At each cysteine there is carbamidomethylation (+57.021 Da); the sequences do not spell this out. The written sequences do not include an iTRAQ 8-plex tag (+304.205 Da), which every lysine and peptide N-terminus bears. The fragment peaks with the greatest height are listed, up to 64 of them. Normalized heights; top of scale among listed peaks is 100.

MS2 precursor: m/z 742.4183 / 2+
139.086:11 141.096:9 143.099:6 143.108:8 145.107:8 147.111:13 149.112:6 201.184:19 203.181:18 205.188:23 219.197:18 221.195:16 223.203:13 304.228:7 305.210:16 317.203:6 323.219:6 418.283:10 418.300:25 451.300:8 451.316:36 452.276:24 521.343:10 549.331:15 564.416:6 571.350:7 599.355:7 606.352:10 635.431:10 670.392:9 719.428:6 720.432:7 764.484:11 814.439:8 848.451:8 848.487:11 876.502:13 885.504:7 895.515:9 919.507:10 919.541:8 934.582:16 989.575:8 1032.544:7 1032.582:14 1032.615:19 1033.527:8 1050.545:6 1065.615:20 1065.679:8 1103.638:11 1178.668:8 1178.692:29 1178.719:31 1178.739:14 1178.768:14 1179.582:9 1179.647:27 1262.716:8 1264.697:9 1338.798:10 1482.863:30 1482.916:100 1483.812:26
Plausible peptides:
- FFATFDK, 90%
Elemental formula: C58[13C]14H106N14[15N]2O17
Theoretical neutral mass: 1482.8332 Da
Precursor error: -7.5 ppm
Measured neutral mass: 1482.822 Da
Order not shown by the fragments: T4-D6
Annotated peaks: 451.316 -> y1 +K; 885.504 -> y5; 1032.582 -> y6 +F; 452.276 -> b1 +F; 599.355 -> b2 +F; 670.392 -> b3 +A; 1033.527 -> b6 +TFD; 549.331 -> y2-17; 571.350 -> a2

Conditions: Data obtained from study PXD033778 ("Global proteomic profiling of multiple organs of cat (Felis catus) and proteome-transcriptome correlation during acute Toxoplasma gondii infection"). Species of origin: Felis catus. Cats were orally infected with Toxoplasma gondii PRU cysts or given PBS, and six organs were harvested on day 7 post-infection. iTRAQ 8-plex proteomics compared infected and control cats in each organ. Recorded for this sample: time: 7 days post-infection. The enzyme used for digestion was trypsin. MS used: TripleTOF 5600.